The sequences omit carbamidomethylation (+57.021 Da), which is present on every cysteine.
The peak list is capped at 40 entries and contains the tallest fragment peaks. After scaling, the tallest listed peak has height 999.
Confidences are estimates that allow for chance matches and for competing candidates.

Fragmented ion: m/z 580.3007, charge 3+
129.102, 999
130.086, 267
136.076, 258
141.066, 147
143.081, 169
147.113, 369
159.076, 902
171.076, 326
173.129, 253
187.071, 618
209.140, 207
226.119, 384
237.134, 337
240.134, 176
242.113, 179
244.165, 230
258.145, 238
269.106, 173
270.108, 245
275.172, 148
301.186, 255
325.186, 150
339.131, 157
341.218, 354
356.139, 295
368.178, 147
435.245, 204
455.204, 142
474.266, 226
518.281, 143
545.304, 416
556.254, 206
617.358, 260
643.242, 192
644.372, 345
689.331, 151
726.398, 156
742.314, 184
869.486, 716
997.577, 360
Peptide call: DATSMHVKPQVAAQQK
Conf.: near certain
Modifications: none
Molecular formula: C73H123N23O24S
Monoisotopic mass: 1737.8832 Da
Mass error: -1.7 ppm
Bond coverage: 10 of 15
What each peak is: y1-H2O at 129.102 | y1-NH3 at 130.086 | AA internal at 143.081 | y1 at 147.113 | a2 at 159.076 | b2 at 187.071 | HV-CO internal at 209.140 | PQ internal at 226.119 | HV internal at 237.134 | y2-NH3 at 258.145 | MH internal at 269.106 | b3-H2O at 270.108 | y2 at 275.172 | PQV internal at 325.186 | SMH internal at 356.139 | MHV internal at 368.178 | y8++ at 435.245 | SMHV internal at 455.204 | y4 at 474.266 | y14+++ at 518.281 | y5 at 545.304 | y11++ at 617.358 | y6 at 644.372 | y13++ at 726.398 | b7 at 742.314 | y8 at 869.486 | y9 at 997.577

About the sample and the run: Species: Homo sapiens. The sample: material: colon mucosa biopsy (sigmoid); clinical group: ulcerative colitis (non-inflamed tissue); method: nanoLC C18, Q Exactive Plus, positive DDA, label-free. Peptide fragmentation: HCD.